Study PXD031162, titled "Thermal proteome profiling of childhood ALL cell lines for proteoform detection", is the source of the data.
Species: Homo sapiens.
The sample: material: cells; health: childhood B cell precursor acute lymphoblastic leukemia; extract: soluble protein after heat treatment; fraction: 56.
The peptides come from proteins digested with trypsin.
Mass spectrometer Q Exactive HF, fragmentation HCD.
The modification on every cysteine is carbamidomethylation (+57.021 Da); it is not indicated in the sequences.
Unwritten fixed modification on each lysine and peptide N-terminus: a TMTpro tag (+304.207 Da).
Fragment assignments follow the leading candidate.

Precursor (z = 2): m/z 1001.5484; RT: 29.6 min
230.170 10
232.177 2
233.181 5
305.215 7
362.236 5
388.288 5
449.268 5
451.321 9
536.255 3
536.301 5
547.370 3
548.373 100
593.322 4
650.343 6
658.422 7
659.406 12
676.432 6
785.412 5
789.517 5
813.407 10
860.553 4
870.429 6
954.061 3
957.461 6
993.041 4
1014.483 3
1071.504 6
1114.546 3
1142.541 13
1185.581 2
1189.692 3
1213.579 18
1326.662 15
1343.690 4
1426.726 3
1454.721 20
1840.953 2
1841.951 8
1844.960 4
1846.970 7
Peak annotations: 451.321 y1 +K | 548.373 y2 +P | 676.432 y3 +Q | 789.517 y4 +L | 860.553 y5 +A | 1189.692 y10 | 362.236 b1 +G | 449.268 b2 +S | 536.301 b3 +S | 593.322 b4 +G | 650.343 b5 +G | 813.407 b6 +Y | 870.429 b7 +G | 957.461 b8 +S | 1014.483 b9 +G | 1071.504 b10 +G | 1142.541 b11 +A | 1213.579 b12 +A | 1326.662 b13 +L | 1454.721 b14 +Q | 658.422 y3-H2O | 659.406 y3-NH3 | 785.412 a6 | 1114.546 a11 | 1185.581 a12 | 1426.726 a14 | 993.041 precursor-NH3++ | 305.215 tag ion
Proposed sequence: GSSGGYGSGGAALQPK
How sure: very high
Alternatives: -
Modified residues: only the fixed ones; Elemental formula: C74[13C]14H142N20[15N]4O28; Calculated monoisotopic mass: 2001.0776 Da; Error: +2.3 ppm; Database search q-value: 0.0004; Protein: WAS/WASL-interacting protein family member 2 (WIPF2, Q8TF74); Position in protein: 69-84; Organism: Homo sapiens; Measured neutral mass: 2001.082 Da